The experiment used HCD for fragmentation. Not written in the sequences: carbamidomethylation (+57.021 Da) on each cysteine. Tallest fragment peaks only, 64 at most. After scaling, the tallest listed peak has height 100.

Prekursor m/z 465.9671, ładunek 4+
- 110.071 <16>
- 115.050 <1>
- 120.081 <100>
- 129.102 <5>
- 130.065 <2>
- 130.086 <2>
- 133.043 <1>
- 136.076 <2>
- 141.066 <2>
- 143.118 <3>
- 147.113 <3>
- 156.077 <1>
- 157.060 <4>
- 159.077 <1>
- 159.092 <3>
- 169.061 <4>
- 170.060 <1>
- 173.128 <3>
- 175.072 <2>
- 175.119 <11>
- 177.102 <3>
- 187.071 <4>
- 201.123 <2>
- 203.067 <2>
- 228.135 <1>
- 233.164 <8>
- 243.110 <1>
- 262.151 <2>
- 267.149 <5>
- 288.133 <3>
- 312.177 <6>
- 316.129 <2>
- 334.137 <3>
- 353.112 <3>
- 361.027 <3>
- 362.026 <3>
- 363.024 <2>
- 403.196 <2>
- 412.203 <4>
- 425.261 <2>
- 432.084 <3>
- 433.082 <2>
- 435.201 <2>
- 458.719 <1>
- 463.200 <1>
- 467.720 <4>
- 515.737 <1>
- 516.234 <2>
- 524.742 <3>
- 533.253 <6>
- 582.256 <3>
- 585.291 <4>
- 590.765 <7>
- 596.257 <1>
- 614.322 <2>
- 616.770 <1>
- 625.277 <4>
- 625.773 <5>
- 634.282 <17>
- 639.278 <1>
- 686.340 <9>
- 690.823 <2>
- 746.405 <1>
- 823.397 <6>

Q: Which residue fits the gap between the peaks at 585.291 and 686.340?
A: With a residue mass of 101.048, threonine (T) matches the gap of 101.049.

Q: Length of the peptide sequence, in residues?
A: The peptide has 15 residues.

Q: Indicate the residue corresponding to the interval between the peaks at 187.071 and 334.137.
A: The difference is 147.066, which corresponds to phenylalanine (F), residue mass 147.068.

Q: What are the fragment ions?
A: 175.119 -> y1 +R | 312.177 -> y2 +H | 425.261 -> y3 +I | 585.291 -> y4 +C | 686.340 -> y5 +T | 823.397 -> y6 +H | 412.203 -> y6^2 | 533.253 -> y8^2 +NQ | 590.765 -> y9^2 +D | 634.282 -> y10^2 +S | 690.823 -> y11^2 +L | 187.071 -> b2 +EG | 334.137 -> b3 +F | 403.196 -> y6-H2O^2 | 467.720 -> y7-NH3^2 | 524.742 -> y8-NH3^2 | 582.256 -> y9-NH3^2 | 625.277 -> y10-H2O^2 | 625.773 -> y10-NH3^2 | 169.061 -> b2-H2O | 316.129 -> b3-H2O | 463.200 -> b4-H2O | 159.077 -> a2 | 173.128 -> int LS-CO | 175.072 -> int SD-CO | 201.123 -> int LS | 203.067 -> int SD | 243.110 -> int NQ | 110.071 -> H immonium | 120.081 -> F immonium | 133.043 -> C(cam) immonium

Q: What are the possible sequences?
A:
1) EGFFLSDNQHTCIHR (near certain, 99%)